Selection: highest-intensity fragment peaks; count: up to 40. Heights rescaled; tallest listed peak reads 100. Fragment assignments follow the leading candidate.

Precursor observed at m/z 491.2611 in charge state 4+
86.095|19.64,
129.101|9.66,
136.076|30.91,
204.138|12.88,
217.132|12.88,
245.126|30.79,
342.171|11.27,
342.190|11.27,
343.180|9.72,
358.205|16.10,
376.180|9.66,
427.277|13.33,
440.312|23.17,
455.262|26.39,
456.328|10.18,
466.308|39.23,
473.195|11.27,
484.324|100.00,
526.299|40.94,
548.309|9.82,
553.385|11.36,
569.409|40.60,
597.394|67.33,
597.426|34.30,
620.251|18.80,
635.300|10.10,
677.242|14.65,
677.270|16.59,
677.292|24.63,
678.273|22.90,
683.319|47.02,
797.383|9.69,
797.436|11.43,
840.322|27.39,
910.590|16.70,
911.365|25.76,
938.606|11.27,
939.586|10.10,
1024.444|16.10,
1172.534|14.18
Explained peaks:
y2	204.14
y4	376.18
y6	620.25
y7	677.27
y8	840.32
y9	911.37
y10	1024.44
y13++	683.32
b4	484.32
y1-H2O	129.10
y5-H2O	473.20
b4-H2O	466.31
a4	456.33
PF-CO internal	217.13
PF internal	245.13
IPPF internal	455.26
PPFLA internal	526.30
imm L/I	86.10
imm Y	136.08
Peptide call: RIITIPPFLAYGEDGDGK
Match confidence: 99%
Monoisotopic mass: 1961.0258 Da | Share of listed intensity explained: 56% | Backbone bonds with an ion: 9 of 17 | Order not fixed by the main ion series: R1-T4, P6-F8, E13-D14, G15-D16, G17-K18

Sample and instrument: Species of origin: Homo sapiens. The proteins underwent trypsin digestion. Acquisition instrument: TripleTOF 5600.